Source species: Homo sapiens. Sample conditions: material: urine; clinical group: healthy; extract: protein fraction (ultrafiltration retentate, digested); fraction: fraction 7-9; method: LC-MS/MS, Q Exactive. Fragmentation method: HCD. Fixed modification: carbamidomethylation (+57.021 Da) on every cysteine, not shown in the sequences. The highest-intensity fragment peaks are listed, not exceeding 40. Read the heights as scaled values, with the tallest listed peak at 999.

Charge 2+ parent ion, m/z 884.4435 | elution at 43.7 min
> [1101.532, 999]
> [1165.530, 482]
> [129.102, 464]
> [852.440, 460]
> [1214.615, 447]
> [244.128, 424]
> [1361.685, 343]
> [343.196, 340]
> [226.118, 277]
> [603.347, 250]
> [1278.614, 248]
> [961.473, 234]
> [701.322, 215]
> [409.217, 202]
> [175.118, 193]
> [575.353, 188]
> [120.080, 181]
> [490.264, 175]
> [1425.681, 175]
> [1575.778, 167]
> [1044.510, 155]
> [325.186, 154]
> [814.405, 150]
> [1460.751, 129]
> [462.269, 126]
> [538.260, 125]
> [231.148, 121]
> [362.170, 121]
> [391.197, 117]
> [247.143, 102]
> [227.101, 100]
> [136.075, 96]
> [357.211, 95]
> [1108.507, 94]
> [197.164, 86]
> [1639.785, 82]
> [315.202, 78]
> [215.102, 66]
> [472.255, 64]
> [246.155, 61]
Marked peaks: 175.118 is y1 +R; 246.155 is y2 +A; 409.217 is y3 +Y; 538.260 is y4 +E; 701.322 is y5 +Y; 814.405 is y6 +L; 961.473 is y7 +F; 1108.507 is y8 +M(ox); 1165.530 is y9 +G; 1278.614 is y10 +L; 1425.681 is y11 +F; 1639.785 is y13 +DV; 244.128 is b2 +KD; 343.196 is b3 +V; 490.264 is b4 +F; 603.347 is b5 +L; 1044.510 is y8-CH4SO; 1101.532 is y9-CH4SO; 1214.615 is y10-CH4SO; 1361.685 is y11-CH4SO; 1460.751 is y12-CH4SO; 1575.778 is y13-CH4SO; 226.118 is b2-H2O; 227.101 is b2-NH3; 325.186 is b3-H2O; 472.255 is b4-H2O; 315.202 is a3; 462.269 is a4; 575.353 is a5; 852.440 is precursor-CH4SO++; 215.102 is internal-DV; 247.143 is internal-VF; 362.170 is internal-DVF; 120.080 is imm. F; 136.075 is imm. Y
Rank 1: KDVFLGM(ox)FLYEYAR [near certain]
Mods: oxidation on M7 | Elemental formula: C84H122N18O22S | Protein match: Albumin (ALB, P02768) | Protein's organism: Homo sapiens | Order not fixed by the main ion series: none